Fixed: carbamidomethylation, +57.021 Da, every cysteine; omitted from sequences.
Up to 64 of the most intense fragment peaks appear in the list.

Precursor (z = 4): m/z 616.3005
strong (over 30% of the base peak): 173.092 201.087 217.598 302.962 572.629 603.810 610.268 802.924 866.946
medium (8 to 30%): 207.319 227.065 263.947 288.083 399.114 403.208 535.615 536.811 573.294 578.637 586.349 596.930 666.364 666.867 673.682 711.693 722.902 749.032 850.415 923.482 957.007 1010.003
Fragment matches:
ion	m/z
y13 2+	802.924
b2	201.087
a2	173.092
y14 2+	866.946
y13 3+	535.615
y11 2+ 13C	666.867
y15 2+	923.482
y11 2+	666.364
y18 3+	711.693
y10 2+	586.349
int DGD	288.083
y12 2+	722.902
y9 2+	536.811
Putative IDs:
* AEEDGDLQCLCVKTTSQVRPR (90%)
PTMs: only the fixed ones | Chemical formula: C99H168N32O37S2 | Monoisotopic mass: 2461.1690 Da | Explained intensity: 47% | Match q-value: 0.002 | Neutral mass: 2461.173 Da | Termini: one end was not made by the enzyme | Residues the ladder does not order: A1-E2, D4-D6, K13-R21

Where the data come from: Origin (species): Homo sapiens. The sample: strain: HEK293; material: cells; extract: FLAG immunoprecipitation. The proteins had been digested by trypsin. Note that the data were acquired on Q Exactive HF with HCD fragmentation.